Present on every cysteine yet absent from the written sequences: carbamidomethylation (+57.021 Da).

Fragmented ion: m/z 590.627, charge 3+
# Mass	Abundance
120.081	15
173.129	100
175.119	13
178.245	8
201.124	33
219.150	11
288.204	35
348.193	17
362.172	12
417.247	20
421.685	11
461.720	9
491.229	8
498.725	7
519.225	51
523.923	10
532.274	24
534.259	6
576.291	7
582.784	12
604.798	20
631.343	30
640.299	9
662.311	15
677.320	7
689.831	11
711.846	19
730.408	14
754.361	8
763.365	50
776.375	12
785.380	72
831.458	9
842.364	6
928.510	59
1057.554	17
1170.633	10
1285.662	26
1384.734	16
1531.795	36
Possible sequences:
1) SIFVDLEPTVVDEIR with a potassium ion in place of a proton (+37.956 Da) (unlocalised)	fairly high, 90%
Fragment ions: 120.081 [F immonium], 173.129 [a(2)], 175.119 [y(1)], 201.124 [b(2)], 288.204 [y(2)], 348.193 [b(3)], 417.247 [y(3)], 523.923 [y(13)(3+)], 532.274 [y(4)], 631.343 [y(5)], 662.311 [y(11)(2+)], 711.846 [y(12)(2+)], 730.408 [y(6)], 776.375 [y(13)-H2O(2+)], 785.380 [y(13)(2+)], 831.458 [y(7)], 842.364 [b(7)], 928.510 [y(8)], 1057.554 [y(9)], 1170.633 [y(10)]

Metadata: Derived from Caenorhabditis elegans. About 1,500 worms per replicate were lysed with SDS/guanidinium buffer, sonicated with glass beads, reduced, alkylated and digested by SP3. Label-free DDA HCD nanoLC-MS/MS used a 2 h gradient on a 50 cm C18 column with an Orbitrap Fusion Lumos. Peptides were produced with trypsin as the protease. How were the spectra acquired? On Orbitrap Fusion Lumos, using HCD.